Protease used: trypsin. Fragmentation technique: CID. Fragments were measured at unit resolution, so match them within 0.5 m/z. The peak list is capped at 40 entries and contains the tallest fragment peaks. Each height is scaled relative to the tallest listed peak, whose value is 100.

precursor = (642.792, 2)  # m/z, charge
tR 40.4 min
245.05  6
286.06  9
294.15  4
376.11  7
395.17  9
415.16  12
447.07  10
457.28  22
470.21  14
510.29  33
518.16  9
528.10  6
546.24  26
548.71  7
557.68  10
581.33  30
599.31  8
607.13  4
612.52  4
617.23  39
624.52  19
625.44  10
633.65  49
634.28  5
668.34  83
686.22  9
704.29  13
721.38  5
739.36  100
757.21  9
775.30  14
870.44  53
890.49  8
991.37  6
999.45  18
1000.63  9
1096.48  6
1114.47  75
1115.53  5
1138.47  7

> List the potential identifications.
{"AVDEMASADTFK": "99%"}

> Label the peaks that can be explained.
mz,ion
286.06,b3
294.15,y2
395.17,y3
415.16,b4
510.29,y4
518.16,a5
528.10,b5-H2O
546.24,b5
548.71,y10-H2O²⁺
557.68,y10²⁺
581.33,y5
599.31,b6-H2O
607.13,y11²⁺
617.23,b6
633.65,precursor-H2O²⁺
668.34,y6
686.22,b7-H2O
704.29,b7
721.38,y7-H2O
739.36,y7
775.30,b8
870.44,y8
890.49,b9
991.37,b10
999.45,y9
1000.63,y9 M+1
1096.48,y10-H2O
1114.47,y10
1115.53,y10 M+1
1138.47,b11